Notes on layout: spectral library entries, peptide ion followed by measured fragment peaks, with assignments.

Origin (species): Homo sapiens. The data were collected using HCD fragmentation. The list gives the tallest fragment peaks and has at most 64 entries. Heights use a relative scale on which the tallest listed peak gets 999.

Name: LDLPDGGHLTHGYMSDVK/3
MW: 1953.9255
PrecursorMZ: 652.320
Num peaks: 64
110.072 111 H immonium
129.103 419 y1-H2O
130.087 284 y1-NH3
143.082 176
147.113 561 y1
201.123 216 a2
211.144 179
215.139 161
229.119 544 b2
243.134 408
246.182 776 y2
256.166 395
261.156 167
314.172 380
325.151 58
343.162 136
355.071 251
357.215 202
359.028 246
367.198 70
385.209 327
391.235 250
411.224 121
428.247 105
429.090 117
456.246 383
538.584 333 y15^3+
569.329 67
577.273 58 internal PDGGHL
579.277 63 y5
589.281 157
675.781 60
676.306 209
678.326 129
684.790 367
701.333 333 y13^2+
711.192 111
715.312 100
733.330 930
734.824 115
735.346 486
742.336 115 y6
758.847 185 y14^2+
798.371 134 y15-H2O^2+
798.871 143 y15-NH3^2+
799.366 185 y7
807.371 999 y15^2+
808.868 63
815.360 70
846.416 393
848.415 391
863.921 124 y16^2+
864.409 64
917.459 483
921.435 113 y17^2+
930.248 130
1037.473 106 y9
1046.505 252
1047.494 273
1048.511 193
1057.336 129
1058.283 167
1156.445 70
1368.565 182
Reliability: 99%